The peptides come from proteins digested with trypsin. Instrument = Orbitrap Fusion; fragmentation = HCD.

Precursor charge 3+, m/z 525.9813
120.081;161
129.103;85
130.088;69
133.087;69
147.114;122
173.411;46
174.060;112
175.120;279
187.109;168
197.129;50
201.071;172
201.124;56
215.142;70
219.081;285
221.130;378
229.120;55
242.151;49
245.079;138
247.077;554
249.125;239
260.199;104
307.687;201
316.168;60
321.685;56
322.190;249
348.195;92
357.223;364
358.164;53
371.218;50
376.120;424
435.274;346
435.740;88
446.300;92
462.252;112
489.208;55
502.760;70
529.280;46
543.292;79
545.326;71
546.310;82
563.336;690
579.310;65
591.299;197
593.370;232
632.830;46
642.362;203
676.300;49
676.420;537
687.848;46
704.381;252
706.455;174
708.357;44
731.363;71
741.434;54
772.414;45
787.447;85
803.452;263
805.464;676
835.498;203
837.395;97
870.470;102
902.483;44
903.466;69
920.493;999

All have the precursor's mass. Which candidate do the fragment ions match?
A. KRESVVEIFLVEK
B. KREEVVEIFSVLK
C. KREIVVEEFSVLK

B, i.e. KREEVVEIFSVLK.

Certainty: 99%
Identified fragments: 593.370 -> y5 | 642.362 -> b5 | 835.498 -> y7 | 706.455 -> y6 | 120.081 -> imm F | 147.114 -> y1 | 260.199 -> y2 | 870.470 -> b7 | 446.300 -> y4 | 435.740 -> b7^2 | 129.103 -> y1-H2O | 543.292 -> b4 | 215.142 -> y4-NH3^2 | 130.088 -> y1-NH3 | 321.685 -> b5^2 | 741.434 -> b6 | 371.218 -> b6^2
Apparently also in the isolation window: MDELQLFR (2+, m/z 526.27): 175.120 -> y1 | 247.077 -> b2 | 322.190 -> y2 | 376.120 -> b3 | 435.274 -> y3 | 489.208 -> b4 | 563.336 -> y4 | 676.420 -> y5 | 805.464 -> y6 | 920.493 -> y7